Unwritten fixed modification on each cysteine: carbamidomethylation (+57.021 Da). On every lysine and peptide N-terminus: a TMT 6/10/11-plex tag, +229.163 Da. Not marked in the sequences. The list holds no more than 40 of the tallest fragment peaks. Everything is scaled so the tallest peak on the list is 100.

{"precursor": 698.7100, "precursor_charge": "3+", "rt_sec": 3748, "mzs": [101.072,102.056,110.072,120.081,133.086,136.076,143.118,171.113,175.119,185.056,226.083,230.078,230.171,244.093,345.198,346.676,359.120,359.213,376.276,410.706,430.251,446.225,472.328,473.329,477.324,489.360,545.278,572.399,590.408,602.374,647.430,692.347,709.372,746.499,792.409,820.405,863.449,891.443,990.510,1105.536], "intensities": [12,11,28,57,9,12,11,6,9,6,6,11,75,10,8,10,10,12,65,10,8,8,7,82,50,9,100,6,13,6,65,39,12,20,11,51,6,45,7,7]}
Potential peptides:
- EADFQAVDNEVGLTK, probability 99%
Molecular formula: C86[13C]8H150N20[15N]2O31 | Theoretical neutral mass: 2093.1046 Da | Share of listed intensity explained: 77% | Backbone bonds with an ion: 13 of 14 | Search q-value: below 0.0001 | From protein: STE20-like serine/threonine-protein kinase (Slk, O54988) | Position in protein: 506-520 | Taxon: Mus musculus | Residues the ladder does not order: N9-E10
Fragment ions: [(545.278, "b3"), (230.171, "whole tag"), (647.430, "y4"), (376.276, "y1"), (120.081, "imm(F)"), (820.405, "b5"), (477.324, "y2"), (891.443, "b6"), (692.347, "b4"), (746.499, "y5"), (590.408, "y3"), (359.213, "b1"), (101.072, "imm(Q)"), (230.078, "int. DN"), (143.118, "int. AV-CO"), (792.409, "a5"), (102.056, "imm(E)"), (244.093, "int. NE"), (359.120, "int. DNE"), (430.251, "b2"), (990.510, "b7"), (1105.536, "b8"), (226.083, "int. NE-H2O"), (863.449, "a6"), (171.113, "int. AV"), (572.399, "y3-H2O")]

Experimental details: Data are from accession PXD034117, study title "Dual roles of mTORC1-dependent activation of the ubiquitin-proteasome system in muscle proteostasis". The sample is from Mus musculus. Experimental condition: material: skeletal muscle. The protease here was trypsin. Analysis was carried out on Q Exactive HF.